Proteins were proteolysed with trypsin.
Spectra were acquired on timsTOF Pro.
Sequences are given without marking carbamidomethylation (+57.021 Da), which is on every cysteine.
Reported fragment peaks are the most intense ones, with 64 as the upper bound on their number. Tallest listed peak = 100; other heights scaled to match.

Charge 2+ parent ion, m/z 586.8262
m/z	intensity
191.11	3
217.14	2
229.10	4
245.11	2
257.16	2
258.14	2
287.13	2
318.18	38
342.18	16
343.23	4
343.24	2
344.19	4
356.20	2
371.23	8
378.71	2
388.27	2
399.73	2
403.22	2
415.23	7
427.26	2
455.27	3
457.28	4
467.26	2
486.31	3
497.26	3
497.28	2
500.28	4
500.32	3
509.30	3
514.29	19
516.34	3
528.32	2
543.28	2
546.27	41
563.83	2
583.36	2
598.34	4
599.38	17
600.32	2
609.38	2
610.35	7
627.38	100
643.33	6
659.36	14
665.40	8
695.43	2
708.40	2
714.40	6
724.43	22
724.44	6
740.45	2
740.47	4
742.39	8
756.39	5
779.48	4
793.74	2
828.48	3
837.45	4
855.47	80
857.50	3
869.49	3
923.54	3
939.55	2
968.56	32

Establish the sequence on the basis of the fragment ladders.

Precursor at m/z 586.8262 and 2+, hence neutral mass 1171.638 Da.

Stepping through the y ions from the C-terminus, beginning from water plus a proton (19.018):
y2 318.18: +299.16 = maybe L/I + W; order not shown
y4 546.27: +228.09 = maybe M + P, or N + N; order not shown
y5 659.36: +113.09 = L/I
The whole peptide (MH+) lies 513.29 above the last y ion, matching residues left unassigned

b ladder as read from the N-terminus, with a proton (1.007) as the base:
b2 257.16: +256.15 = maybe K + Q; order not shown
b3 344.19: +87.03 = S
b4 415.23: +71.04 = A
b5 514.29: +99.06 = V
b6 627.38: +113.09 = L/I
b7 724.44: +97.06 = P
b8 855.47: +131.03 = M
b9 968.56: +113.09 = L/I
Subtracting water and the last b ion from MH+: 186.07 = W

That gives [256.15]SAVLPMLW; these steps do not settle the rest. Leu and Ile weigh the same, so both are written L.

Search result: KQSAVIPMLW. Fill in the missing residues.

The gap of 256.15 is KQ, calculated 256.154.
The whole peptide comes to 1171.642 Da, against 1171.638 measured.

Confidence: almost certain
Explained peaks:
  229.10 int PM
  257.16 b2
  258.14 int SAV
  287.13 int QSA
  318.18 y2
  342.18 int IPM
  344.19 b3
  371.23 int SAVI
  415.23 b4
  455.27 int IPML
  497.28 b5-NH3
  514.29 b5
  546.27 y4
  599.38 a6
  609.38 b6-H2O
  610.35 b6-NH3
  627.38 b6
  659.36 y5
  724.44 b7
  855.47 b8
  968.56 b9